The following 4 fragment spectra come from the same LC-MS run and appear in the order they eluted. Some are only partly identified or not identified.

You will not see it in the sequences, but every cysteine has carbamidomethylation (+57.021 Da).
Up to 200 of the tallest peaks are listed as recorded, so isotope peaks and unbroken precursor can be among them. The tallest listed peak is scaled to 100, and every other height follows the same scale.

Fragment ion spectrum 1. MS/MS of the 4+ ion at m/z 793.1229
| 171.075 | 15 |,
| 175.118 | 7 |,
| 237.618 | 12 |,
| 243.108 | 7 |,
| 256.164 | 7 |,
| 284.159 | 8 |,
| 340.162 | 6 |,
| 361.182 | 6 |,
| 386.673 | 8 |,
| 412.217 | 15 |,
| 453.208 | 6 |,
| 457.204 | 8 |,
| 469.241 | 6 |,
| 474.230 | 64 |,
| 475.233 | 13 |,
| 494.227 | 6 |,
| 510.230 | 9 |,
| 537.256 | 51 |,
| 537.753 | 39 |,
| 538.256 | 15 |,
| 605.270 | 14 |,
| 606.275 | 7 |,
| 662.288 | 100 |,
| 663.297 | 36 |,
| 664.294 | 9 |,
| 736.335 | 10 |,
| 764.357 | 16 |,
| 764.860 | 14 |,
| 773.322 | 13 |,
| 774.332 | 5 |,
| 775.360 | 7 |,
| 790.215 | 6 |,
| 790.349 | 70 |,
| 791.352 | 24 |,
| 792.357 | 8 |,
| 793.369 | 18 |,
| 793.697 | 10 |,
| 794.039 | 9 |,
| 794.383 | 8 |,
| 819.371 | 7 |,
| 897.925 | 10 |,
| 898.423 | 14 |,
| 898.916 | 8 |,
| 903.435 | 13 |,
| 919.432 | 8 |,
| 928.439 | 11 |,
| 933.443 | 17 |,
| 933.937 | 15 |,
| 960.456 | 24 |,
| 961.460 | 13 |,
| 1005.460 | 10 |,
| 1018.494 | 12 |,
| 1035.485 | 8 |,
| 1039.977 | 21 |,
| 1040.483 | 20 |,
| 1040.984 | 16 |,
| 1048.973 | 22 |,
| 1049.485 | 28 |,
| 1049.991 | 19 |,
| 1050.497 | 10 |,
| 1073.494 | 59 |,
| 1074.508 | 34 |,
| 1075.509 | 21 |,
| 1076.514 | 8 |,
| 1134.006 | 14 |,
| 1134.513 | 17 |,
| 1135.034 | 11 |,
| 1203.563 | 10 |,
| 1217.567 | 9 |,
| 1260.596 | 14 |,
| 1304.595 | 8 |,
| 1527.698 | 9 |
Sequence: GGAGPP[Oxidation]GPEGGKGPAGPP[Oxidation]GP[Oxidation]PGASGSP[Oxidation]GLQGMP[Oxidation]GER [long shot, 30%]; GGAGPP[Oxidation]GPEGGKGPAGP[Oxidation]PGPP[Oxidation]GASGSP[Oxidation]GLQGMP[Oxidation]GER [long shot, 30%]
The site of the modification is ambiguous.
Peak assignments for the first candidate:
- 662.288: y6
- 790.349: y7
- 474.230: y4
- 1073.494: y10
- 537.256: y10 2+
- 537.753: y10 2+ M+1
- 663.297: y6 M+1
- 791.352: y7 M+1
- 960.456: y9
- 1048.973: b26 2+
- 1039.977: b26-H2O 2+
- 1040.483: b26-H2O 2+ M+1
- 1134.513: b28 2+ M+1
- 933.443: b23 2+
- 764.357: b19 2+
- 1040.984: b26-H2O 2+ M+2
- 538.256: y10 2+ M+2
- 412.217: internal P[Oxidation]GLQ
- 171.075: internal P[Oxidation]G
- 933.937: b23 2+ M+1
- 898.423: b22 2+ M+1
- 1260.596: b16
- 1134.006: b28 2+
- 764.860: b19 2+ M+1
- 605.270: y5
- 475.233: y4 M+1
- 773.322: y7-NH3
- 903.435: y8
- 961.460: y9 M+1
- 237.618: y4 2+
- 1005.460: b25 2+
- 897.925: b22 2+
- 736.335: b9
- 1203.563: b15
- 664.294: y6 M+2
- 510.230: b7
- 1527.698: b19
- 1217.567: y12
- 792.357: y7 M+2
- 284.159: internal P[Oxidation]GL
- 1035.485: b13
- 1304.595: y13
- 386.673: y7-H2O 2+
- 457.204: y4-NH3
- 606.275: y5 M+1
- 243.108: b4
- 175.118: y1
- 453.208: b6
- 361.182: y3
- 494.227: internal PP[Oxidation]GPE
- 340.162: b5
- 469.241: internal PEGGK
- 774.332: y7-NH3 M+1

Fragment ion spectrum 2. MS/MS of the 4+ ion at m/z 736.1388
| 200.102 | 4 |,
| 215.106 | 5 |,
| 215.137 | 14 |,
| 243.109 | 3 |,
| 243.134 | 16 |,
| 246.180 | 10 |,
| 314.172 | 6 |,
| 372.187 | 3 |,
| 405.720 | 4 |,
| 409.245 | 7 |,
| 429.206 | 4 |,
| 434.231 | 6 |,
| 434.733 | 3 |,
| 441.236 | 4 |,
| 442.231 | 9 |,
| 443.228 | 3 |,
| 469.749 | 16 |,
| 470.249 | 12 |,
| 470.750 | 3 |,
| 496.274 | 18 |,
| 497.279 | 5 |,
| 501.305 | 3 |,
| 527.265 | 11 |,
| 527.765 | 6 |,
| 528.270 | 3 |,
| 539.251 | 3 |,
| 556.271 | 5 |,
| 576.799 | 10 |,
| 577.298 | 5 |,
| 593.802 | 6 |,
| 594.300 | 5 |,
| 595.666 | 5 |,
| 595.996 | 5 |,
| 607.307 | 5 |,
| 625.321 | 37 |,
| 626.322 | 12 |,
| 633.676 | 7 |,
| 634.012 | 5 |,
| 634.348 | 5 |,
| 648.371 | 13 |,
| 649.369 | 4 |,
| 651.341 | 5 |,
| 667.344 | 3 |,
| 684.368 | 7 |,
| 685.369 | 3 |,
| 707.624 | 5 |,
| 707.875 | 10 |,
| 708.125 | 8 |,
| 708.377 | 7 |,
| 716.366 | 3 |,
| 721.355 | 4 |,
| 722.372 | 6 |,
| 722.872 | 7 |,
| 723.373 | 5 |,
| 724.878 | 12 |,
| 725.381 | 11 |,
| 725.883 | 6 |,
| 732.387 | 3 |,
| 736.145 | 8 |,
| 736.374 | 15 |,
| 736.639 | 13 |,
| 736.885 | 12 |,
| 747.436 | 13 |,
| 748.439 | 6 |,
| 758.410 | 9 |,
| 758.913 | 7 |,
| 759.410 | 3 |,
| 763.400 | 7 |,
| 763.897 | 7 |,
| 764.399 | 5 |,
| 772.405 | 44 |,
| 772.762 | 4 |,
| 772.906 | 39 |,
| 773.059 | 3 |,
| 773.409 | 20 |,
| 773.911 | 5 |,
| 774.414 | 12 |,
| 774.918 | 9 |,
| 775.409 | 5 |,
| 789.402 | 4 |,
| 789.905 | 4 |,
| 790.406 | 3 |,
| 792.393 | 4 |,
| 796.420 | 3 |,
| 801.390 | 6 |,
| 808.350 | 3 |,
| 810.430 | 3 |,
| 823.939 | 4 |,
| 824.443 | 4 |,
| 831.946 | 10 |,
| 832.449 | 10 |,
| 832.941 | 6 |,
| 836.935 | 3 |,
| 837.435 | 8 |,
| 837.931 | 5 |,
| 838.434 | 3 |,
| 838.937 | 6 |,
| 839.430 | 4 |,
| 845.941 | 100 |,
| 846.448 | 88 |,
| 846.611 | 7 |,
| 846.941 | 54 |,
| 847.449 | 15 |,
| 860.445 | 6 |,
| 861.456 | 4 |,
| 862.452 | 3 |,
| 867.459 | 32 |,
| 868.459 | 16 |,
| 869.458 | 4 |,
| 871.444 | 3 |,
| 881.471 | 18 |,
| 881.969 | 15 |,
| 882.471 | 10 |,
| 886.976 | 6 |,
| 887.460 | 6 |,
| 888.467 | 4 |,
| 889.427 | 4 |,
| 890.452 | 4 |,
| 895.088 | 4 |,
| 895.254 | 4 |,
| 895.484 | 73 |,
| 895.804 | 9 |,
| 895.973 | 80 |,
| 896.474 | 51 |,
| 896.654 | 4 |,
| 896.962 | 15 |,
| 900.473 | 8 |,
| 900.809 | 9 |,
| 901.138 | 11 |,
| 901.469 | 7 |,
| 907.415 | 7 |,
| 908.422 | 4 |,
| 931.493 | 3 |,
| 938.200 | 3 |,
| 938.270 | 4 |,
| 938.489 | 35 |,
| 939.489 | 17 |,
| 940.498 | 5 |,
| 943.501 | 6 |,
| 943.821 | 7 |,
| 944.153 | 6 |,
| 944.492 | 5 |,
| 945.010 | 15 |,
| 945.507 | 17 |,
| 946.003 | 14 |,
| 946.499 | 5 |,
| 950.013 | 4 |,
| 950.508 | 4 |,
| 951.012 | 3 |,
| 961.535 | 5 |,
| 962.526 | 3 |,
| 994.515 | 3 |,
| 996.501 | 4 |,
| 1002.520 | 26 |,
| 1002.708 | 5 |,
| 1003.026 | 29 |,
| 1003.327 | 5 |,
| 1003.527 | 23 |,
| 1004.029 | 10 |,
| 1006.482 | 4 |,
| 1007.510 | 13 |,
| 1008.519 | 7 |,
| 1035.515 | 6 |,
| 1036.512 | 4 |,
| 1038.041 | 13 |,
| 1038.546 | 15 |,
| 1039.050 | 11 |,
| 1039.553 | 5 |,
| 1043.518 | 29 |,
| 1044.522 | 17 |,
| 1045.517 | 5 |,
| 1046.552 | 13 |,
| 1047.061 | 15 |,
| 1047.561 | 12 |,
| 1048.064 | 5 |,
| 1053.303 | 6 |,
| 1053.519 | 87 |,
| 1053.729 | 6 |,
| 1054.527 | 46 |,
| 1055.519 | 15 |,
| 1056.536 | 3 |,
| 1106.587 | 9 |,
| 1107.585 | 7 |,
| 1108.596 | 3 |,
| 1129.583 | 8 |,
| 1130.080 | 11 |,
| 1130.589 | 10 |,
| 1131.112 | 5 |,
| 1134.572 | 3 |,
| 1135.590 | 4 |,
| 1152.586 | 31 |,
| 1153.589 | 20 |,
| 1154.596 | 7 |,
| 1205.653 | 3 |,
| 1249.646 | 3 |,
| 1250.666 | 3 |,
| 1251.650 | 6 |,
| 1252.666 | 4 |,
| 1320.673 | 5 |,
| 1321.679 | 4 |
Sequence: IEAQNKPFDAKTSVFVAEPK[GG]ESYVK selected as M+2 [very likely, 95%]
Peak assignments:
- 772.405: b20 3+
- 625.321: y5
- 867.459: y6
- 1043.518: b9
- 496.274: y4
- 1044.522: b9 M+1
- 243.134: b2
- 868.459: y6 M+1
- 215.137: a2
- 626.322: y5 M+1
- 246.180: y2
- 442.231: b4
- 684.368: b6
- 409.245: y3
- 314.172: b3
- 434.231: y6 2+
- 838.937: b15 2+
- 1045.517: b9 M+2
- 607.307: y5-H2O
- 556.271: b5
- 497.279: y4 M+1
- 869.458: y6 M+2
- 667.344: b6-NH3
- 434.733: y6 2+ M+1
- 685.369: b6 M+1
- 1249.646: y21 2+
- 539.251: b5-NH3

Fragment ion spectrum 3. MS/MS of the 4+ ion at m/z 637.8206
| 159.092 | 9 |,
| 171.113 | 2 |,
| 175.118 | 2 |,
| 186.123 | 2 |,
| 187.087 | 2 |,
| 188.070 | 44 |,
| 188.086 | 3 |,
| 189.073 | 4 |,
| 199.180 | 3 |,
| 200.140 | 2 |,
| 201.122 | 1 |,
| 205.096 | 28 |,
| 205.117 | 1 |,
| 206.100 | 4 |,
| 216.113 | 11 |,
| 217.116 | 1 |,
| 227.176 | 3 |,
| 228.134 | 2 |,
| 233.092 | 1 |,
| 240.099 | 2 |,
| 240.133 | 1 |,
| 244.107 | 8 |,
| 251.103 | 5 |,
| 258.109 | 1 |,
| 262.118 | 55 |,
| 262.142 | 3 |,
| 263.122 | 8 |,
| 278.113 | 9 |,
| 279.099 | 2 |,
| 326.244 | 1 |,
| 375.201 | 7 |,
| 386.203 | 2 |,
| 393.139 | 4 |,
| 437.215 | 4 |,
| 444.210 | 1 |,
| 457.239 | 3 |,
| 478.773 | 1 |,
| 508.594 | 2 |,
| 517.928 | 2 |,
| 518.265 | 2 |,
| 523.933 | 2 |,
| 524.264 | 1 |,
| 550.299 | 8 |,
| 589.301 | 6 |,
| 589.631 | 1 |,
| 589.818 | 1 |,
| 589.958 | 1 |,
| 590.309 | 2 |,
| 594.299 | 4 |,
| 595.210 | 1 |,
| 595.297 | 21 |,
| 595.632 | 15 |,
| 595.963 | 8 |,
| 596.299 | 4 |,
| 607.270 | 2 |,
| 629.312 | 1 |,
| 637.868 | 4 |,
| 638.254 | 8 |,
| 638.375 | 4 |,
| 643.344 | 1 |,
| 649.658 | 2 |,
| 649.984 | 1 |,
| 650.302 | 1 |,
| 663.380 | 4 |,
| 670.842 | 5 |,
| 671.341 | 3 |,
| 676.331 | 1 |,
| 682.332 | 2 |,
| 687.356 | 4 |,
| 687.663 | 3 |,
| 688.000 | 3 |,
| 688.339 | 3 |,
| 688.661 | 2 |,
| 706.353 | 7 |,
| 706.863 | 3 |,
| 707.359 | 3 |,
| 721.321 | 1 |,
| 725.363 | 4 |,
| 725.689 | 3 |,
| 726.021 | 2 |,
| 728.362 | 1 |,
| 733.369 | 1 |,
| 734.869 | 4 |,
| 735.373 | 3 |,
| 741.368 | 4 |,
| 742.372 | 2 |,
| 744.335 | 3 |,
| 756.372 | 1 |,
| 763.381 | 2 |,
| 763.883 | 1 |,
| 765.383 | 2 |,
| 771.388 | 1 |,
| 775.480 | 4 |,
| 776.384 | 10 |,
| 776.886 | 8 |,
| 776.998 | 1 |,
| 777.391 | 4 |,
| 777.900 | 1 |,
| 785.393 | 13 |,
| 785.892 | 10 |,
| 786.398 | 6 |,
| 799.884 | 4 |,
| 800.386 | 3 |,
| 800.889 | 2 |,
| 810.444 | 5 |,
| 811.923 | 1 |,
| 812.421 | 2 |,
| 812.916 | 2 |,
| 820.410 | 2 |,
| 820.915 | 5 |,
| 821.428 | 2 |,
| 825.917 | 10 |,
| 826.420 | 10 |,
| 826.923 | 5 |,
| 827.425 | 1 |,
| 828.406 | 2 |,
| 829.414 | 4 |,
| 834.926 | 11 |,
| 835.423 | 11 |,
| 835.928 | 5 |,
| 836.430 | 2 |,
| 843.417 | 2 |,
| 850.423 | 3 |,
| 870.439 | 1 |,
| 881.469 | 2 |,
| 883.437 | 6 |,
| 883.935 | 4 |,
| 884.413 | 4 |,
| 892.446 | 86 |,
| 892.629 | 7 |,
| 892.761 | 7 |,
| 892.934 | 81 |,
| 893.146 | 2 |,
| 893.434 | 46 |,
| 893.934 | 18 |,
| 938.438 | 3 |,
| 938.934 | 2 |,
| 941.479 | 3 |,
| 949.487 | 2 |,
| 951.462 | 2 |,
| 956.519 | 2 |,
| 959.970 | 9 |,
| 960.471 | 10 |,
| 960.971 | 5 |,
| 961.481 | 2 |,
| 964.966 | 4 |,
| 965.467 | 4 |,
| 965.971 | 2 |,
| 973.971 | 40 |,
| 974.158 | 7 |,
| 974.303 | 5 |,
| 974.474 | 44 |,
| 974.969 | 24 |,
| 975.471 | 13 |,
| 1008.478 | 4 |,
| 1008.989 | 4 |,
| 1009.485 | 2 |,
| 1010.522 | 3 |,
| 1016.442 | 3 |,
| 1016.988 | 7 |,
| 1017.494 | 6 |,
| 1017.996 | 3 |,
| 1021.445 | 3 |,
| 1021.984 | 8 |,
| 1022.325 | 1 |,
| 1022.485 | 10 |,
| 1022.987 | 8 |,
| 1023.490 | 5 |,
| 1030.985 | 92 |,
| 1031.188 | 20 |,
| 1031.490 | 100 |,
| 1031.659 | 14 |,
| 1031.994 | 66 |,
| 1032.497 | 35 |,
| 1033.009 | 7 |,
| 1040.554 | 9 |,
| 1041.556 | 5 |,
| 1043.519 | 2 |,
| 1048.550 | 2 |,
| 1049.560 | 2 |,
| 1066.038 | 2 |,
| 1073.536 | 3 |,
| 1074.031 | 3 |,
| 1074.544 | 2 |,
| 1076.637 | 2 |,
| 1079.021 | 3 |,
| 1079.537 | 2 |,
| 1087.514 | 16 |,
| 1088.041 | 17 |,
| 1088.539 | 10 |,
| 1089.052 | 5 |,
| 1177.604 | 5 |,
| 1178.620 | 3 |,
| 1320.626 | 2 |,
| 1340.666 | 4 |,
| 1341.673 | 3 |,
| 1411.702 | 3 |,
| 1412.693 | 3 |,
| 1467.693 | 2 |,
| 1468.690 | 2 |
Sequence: GKAEAHFSLVHYAGTVDYNIIGW [near certain, 99%]
Peak assignments:
- 1031.490: b19 2+ M+1
- 1030.985: b19 2+
- 892.446: b17 2+
- 1031.994: b19 2+ M+2
- 262.118: y2
- 974.474: b18 2+ M+1
- 973.971: b18 2+
- 1032.497: b19 2+ M+3
- 205.096: y1
- 974.969: b18 2+ M+2
- 595.297: b17 3+
- 595.632: b17 3+ M+1
- 975.471: b18 2+ M+3
- 785.393: b15 2+
- 835.423: b16 2+ M+1
- 834.926: b16 2+
- 1022.485: b19-H2O 2+ M+1
- 785.892: b15 2+ M+1
- 826.420: b16-H2O 2+ M+1
- 825.917: b16-H2O 2+
- 776.384: b15-H2O 2+
- 159.092: imm W
- 1040.554: b10
- 278.113: internal YN
- 776.886: b15-H2O 2+ M+1
- 263.122: y2 M+1
- 1022.987: b19-H2O 2+ M+2
- 595.963: b17 3+ M+2
- 244.107: y2-H2O
- 1021.984: b19-H2O 2+
- 375.201: y3
- 706.353: b13 2+
- 883.437: b17-H2O 2+
- 786.398: b15 2+ M+2
- 589.301: b11 2+
- 1177.604: b11
- 826.923: b16-H2O 2+ M+2
- 835.928: b16 2+ M+2
- 670.842: b12 2+
- 1023.490: b19-H2O 2+ M+3
- 251.103: internal DY-CO
- 1041.556: b10 M+1
- 883.935: b17-H2O 2+ M+1
- 596.299: b17 3+ M+3
- 206.100: y1 M+1
- 734.869: b14 2+
- 777.391: b15-H2O 2+ M+2
- 965.467: b18-H2O 2+ M+1
- 741.368: b7
- 1340.666: b12
- 393.139: internal DYN
- 964.966: b18-H2O 2+
- 594.299: b6
- 725.363: b20 3+
- 199.180: internal II-CO
- 671.341: b12 2+ M+1
- 941.479: b9
- 735.373: b14 2+ M+1
- 1341.673: b12 M+1
- 1074.031: y19-NH3 2+ M+1
- 688.000: b19 3+ M+1
- 457.239: b5
- 227.176: internal II
- 688.339: b19 3+ M+2
- 1411.702: b13
- 687.663: b19 3+
- 1073.536: y19-NH3 2+
- 1079.021: b20-NH3 2+
- 279.099: internal DY
- 742.372: b7 M+1
- 200.140: internal KA
- 965.971: b18-H2O 2+ M+2
- 186.123: b2
- 836.430: b16 2+ M+3
- 187.087: y1-H2O
- 765.383: y6
- 828.406: b8
- 228.134: internal NI
- 171.113: internal IG
- 386.203: b4
- 523.933: b15 3+
- 649.658: b18 3+
- 827.425: b16-H2O 2+ M+3
- 201.122: internal SL
- 524.264: b15 3+ M+1
- 240.133: b3-NH3

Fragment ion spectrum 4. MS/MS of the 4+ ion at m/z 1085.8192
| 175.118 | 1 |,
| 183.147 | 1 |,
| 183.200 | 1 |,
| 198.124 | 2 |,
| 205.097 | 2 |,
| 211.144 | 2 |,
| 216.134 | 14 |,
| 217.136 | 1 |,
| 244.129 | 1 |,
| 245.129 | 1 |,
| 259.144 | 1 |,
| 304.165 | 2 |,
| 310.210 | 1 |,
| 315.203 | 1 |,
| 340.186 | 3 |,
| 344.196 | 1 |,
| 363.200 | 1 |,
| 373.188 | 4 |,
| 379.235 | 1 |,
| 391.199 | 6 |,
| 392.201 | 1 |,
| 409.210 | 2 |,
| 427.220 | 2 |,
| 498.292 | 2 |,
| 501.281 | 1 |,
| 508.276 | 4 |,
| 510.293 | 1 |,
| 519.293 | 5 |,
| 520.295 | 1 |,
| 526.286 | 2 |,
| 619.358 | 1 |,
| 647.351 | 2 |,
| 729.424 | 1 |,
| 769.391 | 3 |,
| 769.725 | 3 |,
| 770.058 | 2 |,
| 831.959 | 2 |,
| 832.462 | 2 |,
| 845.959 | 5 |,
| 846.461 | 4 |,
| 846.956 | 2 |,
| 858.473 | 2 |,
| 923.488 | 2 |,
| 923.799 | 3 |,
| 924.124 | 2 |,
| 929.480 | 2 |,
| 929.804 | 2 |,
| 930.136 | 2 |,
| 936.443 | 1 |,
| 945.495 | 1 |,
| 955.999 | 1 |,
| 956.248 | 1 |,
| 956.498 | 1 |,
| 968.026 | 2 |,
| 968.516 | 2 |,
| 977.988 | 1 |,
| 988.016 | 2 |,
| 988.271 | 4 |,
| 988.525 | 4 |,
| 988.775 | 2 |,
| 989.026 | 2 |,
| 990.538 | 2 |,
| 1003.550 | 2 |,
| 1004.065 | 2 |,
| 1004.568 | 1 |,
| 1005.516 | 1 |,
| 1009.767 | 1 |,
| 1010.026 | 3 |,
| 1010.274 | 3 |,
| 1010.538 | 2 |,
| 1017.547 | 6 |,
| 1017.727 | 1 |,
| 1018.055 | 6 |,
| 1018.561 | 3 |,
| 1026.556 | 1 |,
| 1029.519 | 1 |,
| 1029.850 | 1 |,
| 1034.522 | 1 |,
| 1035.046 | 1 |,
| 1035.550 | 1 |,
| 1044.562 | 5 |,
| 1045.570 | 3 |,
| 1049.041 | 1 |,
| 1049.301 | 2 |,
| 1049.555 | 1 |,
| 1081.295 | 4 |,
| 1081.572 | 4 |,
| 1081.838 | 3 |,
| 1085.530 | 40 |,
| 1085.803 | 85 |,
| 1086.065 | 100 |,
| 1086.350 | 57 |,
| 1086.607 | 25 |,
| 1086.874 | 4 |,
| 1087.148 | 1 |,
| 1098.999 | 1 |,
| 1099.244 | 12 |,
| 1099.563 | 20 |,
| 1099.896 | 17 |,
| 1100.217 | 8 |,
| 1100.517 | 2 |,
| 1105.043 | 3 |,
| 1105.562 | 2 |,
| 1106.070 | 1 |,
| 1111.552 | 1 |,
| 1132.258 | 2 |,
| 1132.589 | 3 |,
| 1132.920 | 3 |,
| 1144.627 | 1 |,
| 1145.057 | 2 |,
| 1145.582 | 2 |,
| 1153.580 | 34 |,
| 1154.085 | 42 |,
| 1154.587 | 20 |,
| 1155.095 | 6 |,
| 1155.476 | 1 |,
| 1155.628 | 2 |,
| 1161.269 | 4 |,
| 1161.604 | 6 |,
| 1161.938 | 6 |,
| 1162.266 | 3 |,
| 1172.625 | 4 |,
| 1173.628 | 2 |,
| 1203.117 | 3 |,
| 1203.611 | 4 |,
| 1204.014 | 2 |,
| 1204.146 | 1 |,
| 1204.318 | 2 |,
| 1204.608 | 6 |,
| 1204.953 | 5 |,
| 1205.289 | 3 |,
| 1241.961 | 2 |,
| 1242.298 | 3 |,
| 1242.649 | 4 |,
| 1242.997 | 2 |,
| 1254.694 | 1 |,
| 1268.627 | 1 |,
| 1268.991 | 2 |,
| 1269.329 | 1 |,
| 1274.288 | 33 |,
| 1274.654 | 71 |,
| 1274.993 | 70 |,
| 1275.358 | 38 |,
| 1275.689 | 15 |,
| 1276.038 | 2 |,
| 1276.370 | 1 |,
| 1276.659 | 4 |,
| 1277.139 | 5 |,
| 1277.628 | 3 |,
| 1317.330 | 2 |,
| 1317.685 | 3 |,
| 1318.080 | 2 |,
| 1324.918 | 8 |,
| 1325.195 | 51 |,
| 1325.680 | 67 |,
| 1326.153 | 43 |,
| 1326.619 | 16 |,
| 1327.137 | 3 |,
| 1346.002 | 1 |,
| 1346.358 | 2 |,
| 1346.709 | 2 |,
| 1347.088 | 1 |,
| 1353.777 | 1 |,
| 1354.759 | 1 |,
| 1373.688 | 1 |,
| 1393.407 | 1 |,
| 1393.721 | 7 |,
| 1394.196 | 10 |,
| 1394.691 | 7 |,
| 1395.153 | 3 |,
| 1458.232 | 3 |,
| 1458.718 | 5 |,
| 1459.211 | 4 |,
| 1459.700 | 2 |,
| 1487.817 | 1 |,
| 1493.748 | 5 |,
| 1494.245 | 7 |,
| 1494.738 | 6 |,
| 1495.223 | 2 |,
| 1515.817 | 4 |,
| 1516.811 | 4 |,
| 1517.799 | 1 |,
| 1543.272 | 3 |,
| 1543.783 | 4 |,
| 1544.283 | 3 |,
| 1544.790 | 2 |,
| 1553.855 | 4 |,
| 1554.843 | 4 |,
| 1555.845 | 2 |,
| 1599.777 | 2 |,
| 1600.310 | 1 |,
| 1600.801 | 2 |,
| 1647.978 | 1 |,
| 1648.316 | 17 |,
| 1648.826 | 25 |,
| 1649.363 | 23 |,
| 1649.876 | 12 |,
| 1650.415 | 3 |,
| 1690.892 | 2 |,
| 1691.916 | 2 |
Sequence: FGVSKPLESVPIVAEHPFVPPSAPTRPEVYYVSANAMSIR selected as M+1 [very likely, 90%]
Peak assignments:
- 1325.195: y24 2+
- 1154.085: y21 2+ M+1
- 1153.580: y21 2+
- 1154.587: y21 2+ M+2
- 1099.244: y30 3+
- 1494.245: y27 2+ M+1
- 1393.721: y25 2+
- 1494.738: y27 2+ M+2
- 1017.547: b19 2+
- 1155.095: y21 2+ M+3
- 391.199: b4
- 1018.055: b19 2+ M+1
- 1161.604: y32 3+ M+1
- 1161.938: y32 3+ M+2
- 1493.748: y27 2+
- 1044.562: b10
- 845.959: b16 2+
- 519.293: b5
- 846.461: b16 2+ M+1
- 1553.855: b15
- 1276.659: y23 2+
- 1203.611: y22 2+ M+1
- 1543.783: y28 2+ M+1
- 1081.295: precursor-NH3 4+
- 1161.269: y32 3+
- 373.188: b4-H2O
- 1544.283: y28 2+ M+2
- 1203.117: y22 2+
- 1242.298: y34 3+ M+1
- 1132.589: y31 3+ M+1
- 1162.266: y32 3+ M+3
- 769.725: y21 3+ M+1
- 1458.232: y26 2+
- 769.391: y21 3+
- 1018.561: b19 2+ M+2
- 340.186: internal PLE
- 1105.043: y20 2+
- 1045.570: b10 M+1
- 1132.920: y31 3+ M+2
- 1543.272: y28 2+
- 526.286: internal PLESV
- 647.351: internal PIVAEH
- 1241.961: y34 3+
- 1599.777: y14
- 304.165: b3
- 427.220: internal PLES
- 205.097: b2
- 1145.057: y21-NH3 2+
- 968.026: b18 2+
- 858.473: b8
- 770.058: y21 3+ M+2
- 929.480: y25 3+
- 1132.258: y31 3+
- 1690.892: b16
- 846.956: b16 2+ M+2
- 1544.790: y28 2+ M+3
- 510.293: internal PIVAE
- 501.281: b5-H2O
- 1373.688: y12
- 1254.694: b12
- 520.295: b5 M+1
- 363.200: a4
- 175.118: y1
- 245.129: y4-NH3 2+
- 1353.777: b13
- 1026.556: b10-H2O
- 392.201: b4 M+1
- 729.424: b7
- 1111.552: y10
- 945.495: b9
- 310.210: internal VPI
- 344.196: internal PFV
- 244.129: internal GVS
- 315.203: internal VSK

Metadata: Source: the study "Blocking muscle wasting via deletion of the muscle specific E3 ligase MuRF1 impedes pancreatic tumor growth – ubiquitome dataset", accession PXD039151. The sample was taken from Mus musculus. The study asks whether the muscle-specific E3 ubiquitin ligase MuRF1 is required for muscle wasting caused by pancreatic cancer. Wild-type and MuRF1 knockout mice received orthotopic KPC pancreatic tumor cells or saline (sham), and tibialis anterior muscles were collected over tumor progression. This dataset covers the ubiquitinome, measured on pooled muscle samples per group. Tibialis anterior muscles pooled per group (3-6 mice), proteins extracted and trypsin digested, diGly (K-ε-GG) peptides enriched with the PTMScan Ubiquitin Remnant Motif kit, LC-MS/MS on Orbitrap Fusion Lumos. Conditions of this sample: material: tibialis anterior muscle (pooled); extract: diGly (K-ε-GG) ubiquitin remnant peptide enrichment. Proteolysis: trypsin. Instrument: Orbitrap Fusion Lumos (fragmentation by HCD).